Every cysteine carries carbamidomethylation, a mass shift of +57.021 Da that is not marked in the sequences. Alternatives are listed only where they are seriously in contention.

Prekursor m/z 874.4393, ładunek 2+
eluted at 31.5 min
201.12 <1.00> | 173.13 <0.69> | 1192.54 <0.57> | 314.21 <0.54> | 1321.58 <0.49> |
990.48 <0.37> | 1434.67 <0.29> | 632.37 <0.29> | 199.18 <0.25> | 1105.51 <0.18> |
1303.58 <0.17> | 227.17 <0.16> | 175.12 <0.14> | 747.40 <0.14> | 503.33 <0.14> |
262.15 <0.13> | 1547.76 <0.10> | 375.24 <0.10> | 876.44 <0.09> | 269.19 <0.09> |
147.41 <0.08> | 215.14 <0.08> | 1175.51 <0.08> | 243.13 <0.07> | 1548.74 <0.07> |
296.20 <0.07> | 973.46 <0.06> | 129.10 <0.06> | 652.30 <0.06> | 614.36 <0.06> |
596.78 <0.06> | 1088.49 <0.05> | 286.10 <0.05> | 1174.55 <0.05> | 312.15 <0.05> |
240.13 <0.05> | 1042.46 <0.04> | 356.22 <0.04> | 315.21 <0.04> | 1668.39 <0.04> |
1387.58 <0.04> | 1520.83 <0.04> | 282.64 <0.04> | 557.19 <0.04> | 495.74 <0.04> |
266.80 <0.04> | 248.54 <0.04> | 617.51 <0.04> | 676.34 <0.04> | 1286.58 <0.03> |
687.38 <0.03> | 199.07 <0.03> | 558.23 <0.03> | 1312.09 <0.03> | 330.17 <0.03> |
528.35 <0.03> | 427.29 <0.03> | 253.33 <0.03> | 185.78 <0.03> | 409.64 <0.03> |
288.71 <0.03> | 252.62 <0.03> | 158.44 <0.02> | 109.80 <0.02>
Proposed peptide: SILLESDNEDEKLSR (0.99)
Modified residues: none
Elemental formula: C72H122N20O30
Error: +0.3 ppm
Matched intensity: 84%
Measured neutral mass: 1746.864 Da
Assigned peaks:
173.13  a2
175.12  y1
199.18  int IL-CO
201.12  b2
215.14  int LE-CO
227.17  int IL
243.13  int LE
262.15  y2
296.20  b3-H2O
314.21  b3
356.22  int LLE
375.24  y3
427.29  b4
495.74  y8(2+)
503.33  y4
596.78  y10(2+)
614.36  y5-H2O
632.37  y5
652.30  y11-H2O(2+)
747.40  y6
876.44  y7
973.46  y8-NH3
990.48  y8
1088.49  y9-NH3
1105.51  y9
1174.55  y10-H2O
1175.51  y10-NH3
1192.54  y10
1303.58  y11-H2O
1321.58  y11
1434.67  y12
1547.76  y13

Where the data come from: Sample details: run type: standard. Precursor fragmentation: HCD. Source: synthetic peptides.